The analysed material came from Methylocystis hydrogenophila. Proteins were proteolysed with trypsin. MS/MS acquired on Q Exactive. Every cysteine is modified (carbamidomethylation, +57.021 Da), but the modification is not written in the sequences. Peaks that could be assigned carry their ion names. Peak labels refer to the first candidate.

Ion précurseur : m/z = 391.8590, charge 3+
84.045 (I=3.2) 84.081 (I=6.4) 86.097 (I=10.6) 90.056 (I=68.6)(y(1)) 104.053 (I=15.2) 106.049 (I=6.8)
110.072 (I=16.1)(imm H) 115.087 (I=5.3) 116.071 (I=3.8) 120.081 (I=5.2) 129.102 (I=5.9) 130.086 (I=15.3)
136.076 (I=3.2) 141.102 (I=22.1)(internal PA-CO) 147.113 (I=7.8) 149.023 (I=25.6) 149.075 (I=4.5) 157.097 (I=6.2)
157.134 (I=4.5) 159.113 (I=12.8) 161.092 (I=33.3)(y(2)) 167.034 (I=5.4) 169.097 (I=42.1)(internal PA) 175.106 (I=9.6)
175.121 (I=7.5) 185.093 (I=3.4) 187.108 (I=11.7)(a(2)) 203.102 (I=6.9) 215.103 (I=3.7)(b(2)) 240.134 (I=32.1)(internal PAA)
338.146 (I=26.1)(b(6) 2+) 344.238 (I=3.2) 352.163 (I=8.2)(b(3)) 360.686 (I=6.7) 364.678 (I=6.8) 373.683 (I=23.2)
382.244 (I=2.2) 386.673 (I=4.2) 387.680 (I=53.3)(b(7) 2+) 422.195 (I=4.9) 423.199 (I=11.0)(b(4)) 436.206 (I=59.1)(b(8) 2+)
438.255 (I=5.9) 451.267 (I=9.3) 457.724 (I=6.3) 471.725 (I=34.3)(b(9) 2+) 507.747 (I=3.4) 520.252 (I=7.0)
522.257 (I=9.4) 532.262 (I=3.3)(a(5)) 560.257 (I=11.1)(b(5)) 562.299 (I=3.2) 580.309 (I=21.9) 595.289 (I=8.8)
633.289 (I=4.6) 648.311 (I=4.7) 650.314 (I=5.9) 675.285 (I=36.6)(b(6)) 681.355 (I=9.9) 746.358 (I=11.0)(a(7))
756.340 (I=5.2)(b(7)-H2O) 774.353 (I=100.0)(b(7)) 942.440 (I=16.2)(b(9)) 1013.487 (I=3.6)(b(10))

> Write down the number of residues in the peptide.
Peptide length = 12 residues.

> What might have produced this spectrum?
1. DVHAHDVPAAAA (confidence 0.99)

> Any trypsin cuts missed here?
No missed cleavages.

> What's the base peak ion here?
For m/z 774.353, the assignment is b(7): the first 7 residues (DVHAHDV), charge 1+.